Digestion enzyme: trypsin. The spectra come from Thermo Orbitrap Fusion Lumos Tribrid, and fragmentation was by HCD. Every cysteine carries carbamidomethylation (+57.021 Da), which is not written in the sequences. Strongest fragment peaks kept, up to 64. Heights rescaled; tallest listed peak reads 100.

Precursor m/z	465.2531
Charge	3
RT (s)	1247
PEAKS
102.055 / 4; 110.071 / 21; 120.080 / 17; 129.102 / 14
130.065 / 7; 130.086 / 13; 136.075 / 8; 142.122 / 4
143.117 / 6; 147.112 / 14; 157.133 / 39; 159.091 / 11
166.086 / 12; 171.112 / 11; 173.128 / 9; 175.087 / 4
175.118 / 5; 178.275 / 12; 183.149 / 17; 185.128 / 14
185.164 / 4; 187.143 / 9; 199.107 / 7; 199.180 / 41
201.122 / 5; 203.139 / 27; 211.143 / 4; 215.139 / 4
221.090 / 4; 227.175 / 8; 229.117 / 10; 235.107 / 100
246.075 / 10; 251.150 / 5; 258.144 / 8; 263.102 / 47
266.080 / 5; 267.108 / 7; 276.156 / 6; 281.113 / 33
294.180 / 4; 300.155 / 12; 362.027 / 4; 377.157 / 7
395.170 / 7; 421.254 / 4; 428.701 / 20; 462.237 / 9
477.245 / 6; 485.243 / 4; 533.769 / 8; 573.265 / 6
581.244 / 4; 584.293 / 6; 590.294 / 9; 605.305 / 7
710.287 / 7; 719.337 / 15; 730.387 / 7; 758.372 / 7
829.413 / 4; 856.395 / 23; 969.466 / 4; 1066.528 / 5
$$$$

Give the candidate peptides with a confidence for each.
IITPIHEQWEK (confident, 99%)

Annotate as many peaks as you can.
a(2) 199.180
y(6) 856.395
imm H 110.071
y(6)^2 428.701
y(5) 719.337
y(1) 147.112
y(1)-H2O 129.102
y(1)-NH3 130.086
imm W 159.091
y(4) 590.294
y(3) 462.237
y(8)^2 533.769
b(2) 227.175
y(2)-H2O 258.144
internal PIHEQ 605.305
internal HEQ-H2O 377.157
internal HEQ 395.170
y(4)-NH3 573.265
y(2) 276.156
y(9)^2 584.293
internal PIHE 477.245
y(8) 1066.528
y(7)^2 485.243
imm E 102.055
internal HEQW 581.244

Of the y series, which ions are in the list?
y1, y2, y3, y4, y5, y6, y7, y8 and y9.